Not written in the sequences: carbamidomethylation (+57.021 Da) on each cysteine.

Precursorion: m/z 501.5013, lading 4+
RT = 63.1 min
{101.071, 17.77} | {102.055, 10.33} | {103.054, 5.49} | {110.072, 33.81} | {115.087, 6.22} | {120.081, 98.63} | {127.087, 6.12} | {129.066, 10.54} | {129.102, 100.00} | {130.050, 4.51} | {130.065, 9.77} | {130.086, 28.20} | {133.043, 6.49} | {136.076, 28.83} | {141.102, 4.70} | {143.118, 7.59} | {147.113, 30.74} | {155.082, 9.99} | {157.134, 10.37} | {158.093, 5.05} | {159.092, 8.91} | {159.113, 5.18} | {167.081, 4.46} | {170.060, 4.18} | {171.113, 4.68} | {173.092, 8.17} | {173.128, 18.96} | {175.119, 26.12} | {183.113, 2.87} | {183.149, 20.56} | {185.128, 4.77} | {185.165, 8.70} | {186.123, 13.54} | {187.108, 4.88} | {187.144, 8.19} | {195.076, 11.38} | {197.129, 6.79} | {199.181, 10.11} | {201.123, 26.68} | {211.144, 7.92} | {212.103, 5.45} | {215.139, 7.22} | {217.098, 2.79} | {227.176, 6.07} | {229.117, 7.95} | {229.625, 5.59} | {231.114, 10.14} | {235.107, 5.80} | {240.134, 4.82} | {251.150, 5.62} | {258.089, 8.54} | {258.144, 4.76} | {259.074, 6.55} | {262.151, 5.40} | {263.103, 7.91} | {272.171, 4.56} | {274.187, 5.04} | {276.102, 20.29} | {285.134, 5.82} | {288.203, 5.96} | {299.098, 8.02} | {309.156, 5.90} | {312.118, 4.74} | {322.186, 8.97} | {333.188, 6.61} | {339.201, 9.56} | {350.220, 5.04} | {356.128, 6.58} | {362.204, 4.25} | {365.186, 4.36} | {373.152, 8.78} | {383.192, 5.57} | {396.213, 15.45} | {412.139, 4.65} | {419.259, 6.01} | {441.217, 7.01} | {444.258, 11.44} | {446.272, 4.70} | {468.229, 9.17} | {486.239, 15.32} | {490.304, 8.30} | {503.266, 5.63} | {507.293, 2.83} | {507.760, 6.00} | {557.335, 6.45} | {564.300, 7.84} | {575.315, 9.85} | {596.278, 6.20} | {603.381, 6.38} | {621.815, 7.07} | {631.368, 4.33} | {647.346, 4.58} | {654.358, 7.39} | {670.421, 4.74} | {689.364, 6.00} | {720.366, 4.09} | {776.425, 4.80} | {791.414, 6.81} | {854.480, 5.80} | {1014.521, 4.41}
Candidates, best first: {"QM[+15.9949]PLQFDLCNHIASGKK": "secure, 99%"}
PTMs: oxidation on M2
Chemical formula: C86H139N25O26S2
Theoretical neutral mass: 2001.9765 Da
Error: -0.2 ppm
Intensity explained: 46%
Backbone bonds with an ion: 11 of 16
From protein: Zinc finger CCCH domain-containing protein 7A (ZC3H7A, Q8IWR0)
Order not shown by the fragments: Q1-M2, Q5-F6, N10-H11, S14-K16
Annotated peaks: y1 at 147.113; y4 at 419.259; y5 at 490.304; y6 at 603.381; y8 at 854.480; y9 at 1014.521; y9²⁺ at 507.760; y10²⁺ at 564.300; y11²⁺ at 621.815; b2 at 276.102; b3 at 373.152; b4 at 486.239; y1-H2O at 129.102; y1-NH3 at 130.086; y7-NH3²⁺ at 362.204; b2-CH4SO at 212.103; b2-H2O at 258.089; b2-NH3 at 259.074; b3-CH4SO at 309.156; b3-NH3 at 356.128; b4-H2O at 468.229; b5-H2O at 596.278; a1 at 101.071; internal HIA at 322.186; internal PLQ at 339.201; internal CNH at 412.139; imm(H) at 110.072; imm(F) at 120.081; imm(C(cam)) at 133.043

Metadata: This one is from Homo sapiens. Sample conditions: material: primary fibroblasts; treatment: untreated control; extract: nuclear protein fraction; method: LC-MS/MS Q Exactive, data-dependent, label-free. Digested with trypsin. MS2 fragmentation method: HCD.